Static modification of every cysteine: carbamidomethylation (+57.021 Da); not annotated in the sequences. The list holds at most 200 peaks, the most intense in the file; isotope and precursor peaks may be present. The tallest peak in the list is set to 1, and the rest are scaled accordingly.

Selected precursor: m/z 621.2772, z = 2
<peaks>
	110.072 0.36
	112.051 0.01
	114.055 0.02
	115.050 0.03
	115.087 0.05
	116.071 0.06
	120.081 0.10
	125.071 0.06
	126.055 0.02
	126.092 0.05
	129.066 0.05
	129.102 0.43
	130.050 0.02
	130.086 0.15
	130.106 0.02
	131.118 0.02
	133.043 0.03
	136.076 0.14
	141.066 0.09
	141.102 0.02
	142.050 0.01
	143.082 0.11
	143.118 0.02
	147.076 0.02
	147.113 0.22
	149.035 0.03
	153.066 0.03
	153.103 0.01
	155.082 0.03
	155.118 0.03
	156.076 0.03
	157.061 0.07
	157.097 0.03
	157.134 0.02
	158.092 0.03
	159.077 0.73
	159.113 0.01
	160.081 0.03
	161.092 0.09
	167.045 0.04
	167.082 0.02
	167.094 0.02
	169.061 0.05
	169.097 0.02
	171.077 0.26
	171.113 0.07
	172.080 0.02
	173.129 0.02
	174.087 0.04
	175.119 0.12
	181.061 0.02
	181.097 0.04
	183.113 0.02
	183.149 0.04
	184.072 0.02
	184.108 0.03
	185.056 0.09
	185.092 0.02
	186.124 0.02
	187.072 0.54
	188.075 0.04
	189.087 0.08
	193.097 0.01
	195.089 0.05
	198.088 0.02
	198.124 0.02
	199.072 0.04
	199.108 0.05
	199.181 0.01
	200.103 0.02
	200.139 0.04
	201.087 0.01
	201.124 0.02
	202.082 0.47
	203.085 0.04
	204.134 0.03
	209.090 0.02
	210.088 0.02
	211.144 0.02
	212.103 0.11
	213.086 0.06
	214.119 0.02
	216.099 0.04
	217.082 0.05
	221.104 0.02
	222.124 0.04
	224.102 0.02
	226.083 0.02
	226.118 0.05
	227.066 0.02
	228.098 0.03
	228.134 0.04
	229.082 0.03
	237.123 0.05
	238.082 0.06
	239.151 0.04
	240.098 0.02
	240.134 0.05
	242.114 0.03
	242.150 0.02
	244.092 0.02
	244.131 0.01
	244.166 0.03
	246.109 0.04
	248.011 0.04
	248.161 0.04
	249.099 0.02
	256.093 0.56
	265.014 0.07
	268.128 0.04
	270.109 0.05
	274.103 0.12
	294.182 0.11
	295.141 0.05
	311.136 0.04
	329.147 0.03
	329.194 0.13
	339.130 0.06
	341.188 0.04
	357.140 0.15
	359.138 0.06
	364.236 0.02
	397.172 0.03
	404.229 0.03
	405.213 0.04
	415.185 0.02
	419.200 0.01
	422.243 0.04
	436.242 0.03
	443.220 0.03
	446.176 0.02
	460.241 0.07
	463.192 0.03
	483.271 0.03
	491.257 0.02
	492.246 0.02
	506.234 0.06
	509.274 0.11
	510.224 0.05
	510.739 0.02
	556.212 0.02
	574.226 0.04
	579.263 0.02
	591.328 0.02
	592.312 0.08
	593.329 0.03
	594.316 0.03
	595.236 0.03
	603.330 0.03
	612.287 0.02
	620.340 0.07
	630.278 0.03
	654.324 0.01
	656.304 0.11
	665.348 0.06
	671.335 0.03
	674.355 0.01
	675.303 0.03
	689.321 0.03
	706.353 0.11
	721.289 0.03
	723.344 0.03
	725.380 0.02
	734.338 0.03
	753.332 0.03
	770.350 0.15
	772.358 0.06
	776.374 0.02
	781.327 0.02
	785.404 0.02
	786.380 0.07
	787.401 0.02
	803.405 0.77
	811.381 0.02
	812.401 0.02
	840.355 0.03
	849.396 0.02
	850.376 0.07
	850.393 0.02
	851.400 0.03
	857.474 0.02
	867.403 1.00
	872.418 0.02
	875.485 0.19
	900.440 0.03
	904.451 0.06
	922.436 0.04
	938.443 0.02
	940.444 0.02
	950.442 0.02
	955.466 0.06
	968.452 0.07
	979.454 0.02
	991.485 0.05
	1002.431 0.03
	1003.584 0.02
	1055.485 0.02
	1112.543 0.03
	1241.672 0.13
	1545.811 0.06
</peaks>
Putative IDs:
1) DASTPNM(ox)SQFK 0.99
Mods: oxidation on M7; Theoretical neutral mass: 1240.5394 Da; Precursor mass error: +0.4 ppm; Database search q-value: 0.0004; Precursor neutral mass: 1240.540 Da; Order not shown by the fragments: D1-A2
What each peak is: 120.081 -> F immonium, 129.102 -> y1-H2O, 130.086 -> y1-NH3, 130.106 -> y1-H2O 13C, 147.113 -> y1, 159.077 -> a2, 160.081 -> a2 13C, 169.061 -> b2-H2O, 187.072 -> b2, 188.075 -> b2 13C, 246.109 -> a3, 256.093 -> b3-H2O, 274.103 -> b3, 294.182 -> y2, 357.140 -> b4-H2O, 359.138 -> internal-PNM(ox), 404.229 -> y3-H2O, 405.213 -> y3-NH3, 422.243 -> y3, 491.257 -> y4-H2O, 492.246 -> y4-NH3, 509.274 -> y4, 574.226 -> internal-PNM(ox)SQ, 592.312 -> y5-CH4SO, 656.304 -> y5, 706.353 -> y6-CH4SO, 753.332 -> y6-NH3, 770.350 -> y6, 803.405 -> y7-CH4SO, 849.396 -> y7-H2O, 850.376 -> y7-NH3, 867.403 -> y7, 904.451 -> y8-CH4SO, 950.442 -> y8-H2O, 968.452 -> y8, 991.485 -> y9-CH4SO, 1055.485 -> y9

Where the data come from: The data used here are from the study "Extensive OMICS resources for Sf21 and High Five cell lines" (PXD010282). Organisms in this study: Spodoptera frugiperda and Trichoplusia ni. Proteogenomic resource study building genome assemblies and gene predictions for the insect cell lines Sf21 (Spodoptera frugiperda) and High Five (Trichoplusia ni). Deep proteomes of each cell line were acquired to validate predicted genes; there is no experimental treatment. Recorded for this sample: strain: Sf21; material: cells; extract: tryptic peptides, high pH reversed-phase prefractionated; method: MaxQuant Andromeda peak list, HCD FTMS. The digestion used trypsin. Peaks come from MaxQuant's processed lists, in which most multiply charged fragments are given as 1+.